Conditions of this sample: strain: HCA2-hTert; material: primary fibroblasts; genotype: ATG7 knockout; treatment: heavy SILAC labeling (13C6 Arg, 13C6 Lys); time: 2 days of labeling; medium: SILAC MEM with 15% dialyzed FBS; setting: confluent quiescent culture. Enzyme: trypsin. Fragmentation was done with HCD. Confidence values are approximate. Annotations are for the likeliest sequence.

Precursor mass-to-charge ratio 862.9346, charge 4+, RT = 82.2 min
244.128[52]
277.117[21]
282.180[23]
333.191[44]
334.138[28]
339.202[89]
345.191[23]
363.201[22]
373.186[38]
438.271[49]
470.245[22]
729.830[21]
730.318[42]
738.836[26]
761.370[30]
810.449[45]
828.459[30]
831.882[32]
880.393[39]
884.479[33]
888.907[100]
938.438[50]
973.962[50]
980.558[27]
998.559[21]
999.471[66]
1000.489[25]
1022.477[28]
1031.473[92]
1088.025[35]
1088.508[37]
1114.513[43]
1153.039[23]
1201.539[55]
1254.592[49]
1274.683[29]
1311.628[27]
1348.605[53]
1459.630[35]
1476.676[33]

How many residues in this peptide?
It has 31 residues.

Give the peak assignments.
[(244.13, "b3+"), (277.12, "FE internal"), (333.19, "y2+"), (334.14, "GFE internal"), (339.20, "PLQ internal"), (373.19, "b4-H2O+"), (438.27, "PLQV internal"), (470.25, "y3+"), (729.83, "y12-H2O++"), (730.32, "y12-NH3++"), (738.84, "y12++"), (761.37, "y6+"), (810.45, "b8-H2O+"), (828.46, "b8+"), (831.88, "y14++"), (880.39, "y15-NH3++"), (888.91, "y15++"), (938.44, "y16++"), (973.96, "y17++"), (980.56, "b10-H2O+"), (998.56, "b10+"), (999.47, "y8+"), (1022.48, "y18-H2O++"), (1031.47, "y18++"), (1088.03, "y19++"), (1114.51, "y9+"), (1201.54, "y10+"), (1254.59, "y22++"), (1274.68, "b12+"), (1348.61, "y11+"), (1459.63, "y12-NH3+"), (1476.68, "y12+")]

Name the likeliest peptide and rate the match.
1) AATFPLQVLGFEIDAVNSVQFSN[+0.9840]HTGYAHWK (99%)

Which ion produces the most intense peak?
Ion y15++ is the peak at m/z 888.907: the last 15 residues (NSVQFSNHTGYAHWK), charge 2+.

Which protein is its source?
Pyridoxal kinase (PDXK, O00764), residues 23 to 53.

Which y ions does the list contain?
y2, y3, y6, y8, y9, y10, y11, y12, y14, y15, y16, y17, y18, y19 and y22.

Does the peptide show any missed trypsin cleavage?
No missed sites.